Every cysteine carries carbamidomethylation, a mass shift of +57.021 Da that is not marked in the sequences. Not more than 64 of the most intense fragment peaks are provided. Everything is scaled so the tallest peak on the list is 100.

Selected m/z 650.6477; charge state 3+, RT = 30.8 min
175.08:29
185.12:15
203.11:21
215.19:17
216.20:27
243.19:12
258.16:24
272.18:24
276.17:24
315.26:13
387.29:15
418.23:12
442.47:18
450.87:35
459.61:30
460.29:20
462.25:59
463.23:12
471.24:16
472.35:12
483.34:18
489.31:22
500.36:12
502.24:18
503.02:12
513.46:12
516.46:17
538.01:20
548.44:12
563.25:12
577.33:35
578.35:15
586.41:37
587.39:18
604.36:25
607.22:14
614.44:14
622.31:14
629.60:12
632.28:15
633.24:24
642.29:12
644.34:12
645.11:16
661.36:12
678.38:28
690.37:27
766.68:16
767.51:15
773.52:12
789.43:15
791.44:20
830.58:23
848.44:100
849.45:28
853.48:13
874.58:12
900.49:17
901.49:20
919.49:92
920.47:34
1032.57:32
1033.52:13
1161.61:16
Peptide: DSSKADGKELAGTLDGEEK (confidence 99%)
Mods: none; Molecular formula: C79H132N22O35; Theoretical neutral mass: 1948.9225 Da; Error: -0.7 ppm; Share of listed intensity explained: 63%; Organism: Mus musculus; Observed mass: 1948.921 Da; Residues whose order the peaks leave open: D1-S2, S3-K4, E18-K19
Fragment matches: {"276.17": "y2", "462.25": "y4", "577.33": "y5", "690.37": "y6", "791.44": "y7", "848.44": "y8", "919.49": "y9", "1032.57": "y10", "1161.61": "y11", "874.58": "y17 2+", "203.11": "b2", "418.23": "b4", "489.31": "b5", "604.36": "b6", "661.36": "b7", "789.43": "b8", "459.61": "b9 2+", "516.46": "b10 2+", "773.52": "b16 2+", "258.16": "y2-H2O", "185.12": "b2-H2O", "272.18": "b3-H2O", "471.24": "b5-H2O", "644.34": "b7-NH3", "900.49": "b9-H2O", "450.87": "b9-H2O 2+", "678.38": "b14-H2O 2+", "175.08": "a2", "463.23": "y4 13C", "578.35": "y5 13C", "849.45": "y8 13C", "920.47": "y9 13C", "1033.52": "y10 13C"}

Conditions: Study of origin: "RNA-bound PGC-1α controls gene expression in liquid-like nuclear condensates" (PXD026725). Organism: Mus musculus. The sample was digested using trypsin. Fragment tolerance: 0.5 m/z.